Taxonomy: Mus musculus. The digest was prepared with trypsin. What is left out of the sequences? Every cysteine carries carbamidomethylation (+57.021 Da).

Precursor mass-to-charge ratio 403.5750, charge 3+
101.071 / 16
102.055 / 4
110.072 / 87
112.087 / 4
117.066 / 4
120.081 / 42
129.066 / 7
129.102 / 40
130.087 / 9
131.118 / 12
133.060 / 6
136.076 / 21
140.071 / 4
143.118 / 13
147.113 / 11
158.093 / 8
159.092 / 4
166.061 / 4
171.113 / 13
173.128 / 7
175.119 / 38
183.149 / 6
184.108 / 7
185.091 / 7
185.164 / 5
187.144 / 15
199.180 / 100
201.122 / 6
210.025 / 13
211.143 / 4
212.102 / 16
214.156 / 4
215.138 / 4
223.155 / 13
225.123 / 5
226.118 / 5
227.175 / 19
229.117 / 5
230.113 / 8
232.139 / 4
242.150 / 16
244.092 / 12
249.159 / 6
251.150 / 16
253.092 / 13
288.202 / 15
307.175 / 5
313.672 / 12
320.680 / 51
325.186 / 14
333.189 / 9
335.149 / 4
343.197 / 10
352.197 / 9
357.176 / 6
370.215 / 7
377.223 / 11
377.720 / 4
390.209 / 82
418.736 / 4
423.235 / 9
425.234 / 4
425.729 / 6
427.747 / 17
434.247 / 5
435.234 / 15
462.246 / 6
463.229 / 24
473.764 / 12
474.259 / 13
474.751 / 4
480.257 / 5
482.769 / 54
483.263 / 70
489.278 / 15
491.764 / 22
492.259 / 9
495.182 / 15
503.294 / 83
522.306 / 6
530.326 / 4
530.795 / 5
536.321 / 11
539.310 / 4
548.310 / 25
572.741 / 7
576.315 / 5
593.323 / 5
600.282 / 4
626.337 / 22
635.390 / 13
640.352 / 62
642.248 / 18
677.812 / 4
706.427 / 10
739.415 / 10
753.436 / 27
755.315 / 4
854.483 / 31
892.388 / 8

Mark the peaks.
101.071: Q immonium; 110.072: H immonium; 112.087: R-NH3 immonium; 143.118: internal LG-CO; 158.093: y1-NH3; 171.113: internal LG; 175.119: y1; 187.144: internal TL-CO; 199.180: a2; 212.102: internal QT-H2O; 214.156: internal LQ-CO; 215.138: internal TL; 223.155: internal LH-CO; 227.175: b2; 230.113: internal QT; 232.139: y2; 242.150: internal LQ; 251.150: internal LH; 320.680: y6(2+); 325.186: internal LQT-H2O; 333.189: y3; 343.197: internal LQT; 352.197: internal TLH; 377.223: y7(2+); 390.209: y4; 418.736: y8-H2O(2+); 427.747: y8(2+); 480.257: internal QTLH; 482.769: y9-H2O(2+); 483.263: y9-NH3(2+); 503.294: y5; 539.310: y10-H2O(2+); 640.352: y6; 706.427: b6; 753.436: y7; 854.483: y8

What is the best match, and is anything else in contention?
LLQTLHLGTGR (confident)

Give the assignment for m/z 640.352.
The peak at m/z 640.352 is the ion y6, which here means the last 6 residues (HLGTGR), charge 1+.

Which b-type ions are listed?
b2 and b6.

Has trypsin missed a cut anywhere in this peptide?
No, none.